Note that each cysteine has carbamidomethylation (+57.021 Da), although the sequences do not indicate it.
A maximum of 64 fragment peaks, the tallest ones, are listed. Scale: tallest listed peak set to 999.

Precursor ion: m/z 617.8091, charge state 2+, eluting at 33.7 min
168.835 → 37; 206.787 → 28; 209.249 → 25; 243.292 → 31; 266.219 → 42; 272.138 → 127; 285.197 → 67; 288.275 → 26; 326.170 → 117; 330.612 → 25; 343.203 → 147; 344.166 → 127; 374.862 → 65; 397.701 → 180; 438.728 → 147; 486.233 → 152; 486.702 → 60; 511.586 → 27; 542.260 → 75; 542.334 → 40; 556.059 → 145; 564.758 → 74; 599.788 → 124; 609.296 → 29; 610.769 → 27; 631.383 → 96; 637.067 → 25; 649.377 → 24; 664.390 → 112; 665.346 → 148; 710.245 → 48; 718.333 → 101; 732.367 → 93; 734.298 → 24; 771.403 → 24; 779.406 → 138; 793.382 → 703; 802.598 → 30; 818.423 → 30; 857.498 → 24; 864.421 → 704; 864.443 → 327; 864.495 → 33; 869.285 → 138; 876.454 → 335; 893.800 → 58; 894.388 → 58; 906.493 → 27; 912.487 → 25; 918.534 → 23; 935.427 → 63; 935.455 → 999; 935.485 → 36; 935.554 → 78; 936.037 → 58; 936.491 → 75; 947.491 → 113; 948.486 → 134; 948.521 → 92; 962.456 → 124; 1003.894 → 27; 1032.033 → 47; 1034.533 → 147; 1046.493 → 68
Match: AEVAAEFLNDR
P(correct): 99%
Modifications: none
Theoretical neutral mass: 1233.5990 Da
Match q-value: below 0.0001
Precursor neutral mass: 1233.604 Da
Residues whose order the peaks leave open: A1-E2, E6-F7, L8-R11
Labelled peaks:
mz,ion
935.455,y8
864.421,y7
793.382,y6
1034.533,y9
272.138,y2-H2O
718.333,b7
609.296,parent-NH3(2+)

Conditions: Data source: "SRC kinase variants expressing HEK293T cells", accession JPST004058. The biological material was derived from Homo sapiens. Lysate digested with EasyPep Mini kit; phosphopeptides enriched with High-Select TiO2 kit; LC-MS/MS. Sample details: strain: HEK293T; material: cell lysate; extract: TiO2 phosphopeptide enrichment. The digestion used trypsin.